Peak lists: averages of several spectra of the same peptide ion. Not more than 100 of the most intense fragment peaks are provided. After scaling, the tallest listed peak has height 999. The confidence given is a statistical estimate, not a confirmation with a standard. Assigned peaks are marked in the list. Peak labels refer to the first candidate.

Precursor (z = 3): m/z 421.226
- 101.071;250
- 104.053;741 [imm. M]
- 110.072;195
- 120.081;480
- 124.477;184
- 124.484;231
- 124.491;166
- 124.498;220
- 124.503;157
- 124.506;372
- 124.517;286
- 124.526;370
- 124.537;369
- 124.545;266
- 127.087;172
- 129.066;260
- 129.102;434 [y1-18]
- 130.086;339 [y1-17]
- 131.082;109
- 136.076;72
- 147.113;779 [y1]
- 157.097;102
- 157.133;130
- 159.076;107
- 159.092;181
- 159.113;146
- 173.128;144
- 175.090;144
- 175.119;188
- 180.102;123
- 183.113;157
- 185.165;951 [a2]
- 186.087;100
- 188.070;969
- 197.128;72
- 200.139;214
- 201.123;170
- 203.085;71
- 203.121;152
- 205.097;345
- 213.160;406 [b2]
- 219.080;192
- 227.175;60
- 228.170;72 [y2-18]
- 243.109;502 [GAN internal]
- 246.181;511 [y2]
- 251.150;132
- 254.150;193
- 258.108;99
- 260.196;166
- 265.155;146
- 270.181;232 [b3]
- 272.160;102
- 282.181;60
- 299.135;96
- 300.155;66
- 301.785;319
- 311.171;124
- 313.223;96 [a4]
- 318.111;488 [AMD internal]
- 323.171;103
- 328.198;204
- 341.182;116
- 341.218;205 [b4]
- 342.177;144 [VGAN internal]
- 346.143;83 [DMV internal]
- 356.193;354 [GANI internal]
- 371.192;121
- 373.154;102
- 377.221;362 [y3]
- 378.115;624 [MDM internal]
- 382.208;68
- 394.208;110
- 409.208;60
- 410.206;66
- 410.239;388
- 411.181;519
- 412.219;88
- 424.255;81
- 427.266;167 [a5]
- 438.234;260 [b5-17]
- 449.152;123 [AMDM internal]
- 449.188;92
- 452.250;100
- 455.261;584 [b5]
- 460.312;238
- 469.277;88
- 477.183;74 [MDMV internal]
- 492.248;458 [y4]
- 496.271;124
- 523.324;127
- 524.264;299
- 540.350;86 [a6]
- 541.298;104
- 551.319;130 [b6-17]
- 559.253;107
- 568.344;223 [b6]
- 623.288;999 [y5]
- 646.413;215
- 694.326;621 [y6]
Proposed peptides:
1) LVGANIAMDMVK (confidence 99%)
Formula: C54H96N14O16S2; Protein: 5,10-methylenetetrahydrofolate reductase (metF, P0AEZ1)

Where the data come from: Organism: Escherichia coli. Dissociation method: HCD.